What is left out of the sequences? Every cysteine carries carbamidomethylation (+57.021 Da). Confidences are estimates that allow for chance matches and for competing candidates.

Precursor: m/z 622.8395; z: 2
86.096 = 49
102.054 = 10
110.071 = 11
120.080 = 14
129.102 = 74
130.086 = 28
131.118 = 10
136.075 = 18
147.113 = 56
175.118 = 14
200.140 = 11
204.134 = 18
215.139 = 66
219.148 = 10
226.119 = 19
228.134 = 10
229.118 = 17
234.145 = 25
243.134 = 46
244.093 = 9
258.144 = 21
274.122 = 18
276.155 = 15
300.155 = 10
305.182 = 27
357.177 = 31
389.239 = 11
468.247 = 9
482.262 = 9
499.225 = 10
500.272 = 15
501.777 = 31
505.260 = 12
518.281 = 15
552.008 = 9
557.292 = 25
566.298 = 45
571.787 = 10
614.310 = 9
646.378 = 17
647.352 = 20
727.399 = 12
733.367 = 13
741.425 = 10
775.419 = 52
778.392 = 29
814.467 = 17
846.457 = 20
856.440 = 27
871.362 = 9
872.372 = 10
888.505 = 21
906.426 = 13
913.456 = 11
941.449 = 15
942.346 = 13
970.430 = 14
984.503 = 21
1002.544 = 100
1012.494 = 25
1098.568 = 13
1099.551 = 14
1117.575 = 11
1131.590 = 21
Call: IENIEKEIEK (toss-up, 50%); else IENIEKELEK (toss-up, 50%)
The sequence fits with Ile and with Leu.
Fragment matches, assuming the first: 86.096 immonium L/I | 102.054 immonium E | 129.102 y1-H2O | 130.086 y1-NH3 | 147.113 y1 | 200.140 NI-CO internal | 215.139 a2 | 228.134 NI internal | 243.134 b2 | 244.093 EN internal | 258.144 y2-H2O | 276.155 y2 | 357.177 b3 | 389.239 y3 | 500.272 y4-H2O | 501.777 y8^2 | 518.281 y4 | 557.292 y9-H2O^2 | 566.298 y9^2 | 646.378 y5 | 727.399 b6 | 775.419 y6 | 856.440 b7 | 888.505 y7 | 1002.544 y8 | 1098.568 b9 | 1131.590 y9
Probably mixed in: RVEVYMYASK [z=2] - 234.145 y2 | 305.182 y3 | 468.247 y4 | 647.352 b5 | 778.392 b6 | 941.449 b7 | 1012.494 b8

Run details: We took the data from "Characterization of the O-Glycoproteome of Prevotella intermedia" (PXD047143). The sample was prepared from Prevotella intermedia ATCC 25611 = DSM 20706. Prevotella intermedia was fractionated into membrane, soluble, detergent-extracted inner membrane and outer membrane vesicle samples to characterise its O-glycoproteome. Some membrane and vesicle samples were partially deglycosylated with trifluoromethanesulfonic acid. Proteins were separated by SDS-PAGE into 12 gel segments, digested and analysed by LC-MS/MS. Conditions of this sample: strain: ATCC 25611. Digestion of the proteins employed trypsin. The spectra were recorded on Orbitrap Fusion Lumos.